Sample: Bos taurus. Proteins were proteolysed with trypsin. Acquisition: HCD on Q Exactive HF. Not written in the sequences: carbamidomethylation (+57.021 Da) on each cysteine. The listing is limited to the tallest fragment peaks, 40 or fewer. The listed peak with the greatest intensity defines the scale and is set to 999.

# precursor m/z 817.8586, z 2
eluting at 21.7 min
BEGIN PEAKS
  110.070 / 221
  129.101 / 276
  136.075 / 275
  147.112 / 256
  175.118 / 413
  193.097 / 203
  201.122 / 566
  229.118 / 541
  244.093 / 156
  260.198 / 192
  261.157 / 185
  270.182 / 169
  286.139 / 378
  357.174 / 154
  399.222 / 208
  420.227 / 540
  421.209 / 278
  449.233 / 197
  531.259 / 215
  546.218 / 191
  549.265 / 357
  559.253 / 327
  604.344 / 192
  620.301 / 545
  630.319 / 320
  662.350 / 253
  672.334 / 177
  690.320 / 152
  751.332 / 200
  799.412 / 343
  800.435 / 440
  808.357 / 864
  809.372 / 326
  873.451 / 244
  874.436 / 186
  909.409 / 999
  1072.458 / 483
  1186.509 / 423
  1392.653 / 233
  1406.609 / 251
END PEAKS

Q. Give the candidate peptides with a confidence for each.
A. VEGYNYTGMGNSTNK
P(correct): 99%

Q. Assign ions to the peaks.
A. {"129.101": "y1-18", "136.075": "imm Y", "147.112": "y1", "201.122": "a2", "229.118": "b2", "261.157": "y2", "286.139": "b3", "449.233": "y4", "546.218": "b5-17", "620.301": "y6", "751.332": "y7", "808.357": "y8", "909.409": "y9", "1072.458": "b10", "1186.509": "y11", "1406.609": "y13"}

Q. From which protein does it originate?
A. ATP-dependent RNA helicase A (DHX9, Q28141), residues 40 to 54.